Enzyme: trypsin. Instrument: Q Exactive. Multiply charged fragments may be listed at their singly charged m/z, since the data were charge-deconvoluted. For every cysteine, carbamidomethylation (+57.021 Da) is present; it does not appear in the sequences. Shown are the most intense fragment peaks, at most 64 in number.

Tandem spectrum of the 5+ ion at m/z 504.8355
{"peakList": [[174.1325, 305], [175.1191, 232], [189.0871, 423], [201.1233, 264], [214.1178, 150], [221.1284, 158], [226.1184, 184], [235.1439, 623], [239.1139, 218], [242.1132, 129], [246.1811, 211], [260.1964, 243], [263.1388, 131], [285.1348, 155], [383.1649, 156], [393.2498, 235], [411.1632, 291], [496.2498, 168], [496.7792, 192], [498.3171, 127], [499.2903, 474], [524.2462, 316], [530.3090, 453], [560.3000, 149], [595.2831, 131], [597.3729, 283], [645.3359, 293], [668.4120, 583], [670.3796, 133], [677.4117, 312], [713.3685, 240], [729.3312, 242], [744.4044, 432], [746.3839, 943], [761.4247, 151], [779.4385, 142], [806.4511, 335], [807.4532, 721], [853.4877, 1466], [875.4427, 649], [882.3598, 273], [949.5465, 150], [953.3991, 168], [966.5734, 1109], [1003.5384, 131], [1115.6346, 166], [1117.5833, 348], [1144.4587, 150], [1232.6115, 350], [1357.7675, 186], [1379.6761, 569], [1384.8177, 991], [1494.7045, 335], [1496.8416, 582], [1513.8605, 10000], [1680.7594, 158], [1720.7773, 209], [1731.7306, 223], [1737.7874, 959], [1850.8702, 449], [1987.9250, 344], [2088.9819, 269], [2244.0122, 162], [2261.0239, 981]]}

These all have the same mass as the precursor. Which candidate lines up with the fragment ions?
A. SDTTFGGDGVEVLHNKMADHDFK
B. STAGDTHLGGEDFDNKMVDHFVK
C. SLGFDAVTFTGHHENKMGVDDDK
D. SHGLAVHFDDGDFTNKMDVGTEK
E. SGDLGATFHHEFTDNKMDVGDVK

STAGDTHLGGEDFDNKMVDHFVK, labeled B.

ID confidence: 99%
Labelled peaks: y2 (246.18); y3 (393.25); y4 (530.31); y5 (645.34); y6 (744.40); y7 (875.44); y8 (1003.54); y9 (1117.58); y10 (1232.61); y11 (1379.68); y12 (1494.70); y14 (1680.76); y15 (1737.79); y16 (1850.87); y17 (1987.93); y18 (2088.98); y20 (2261.02); b2 (189.09); y15-17 (1720.78); y20-17 (2244.01); b3-18 (242.11); internal GDTH (411.16)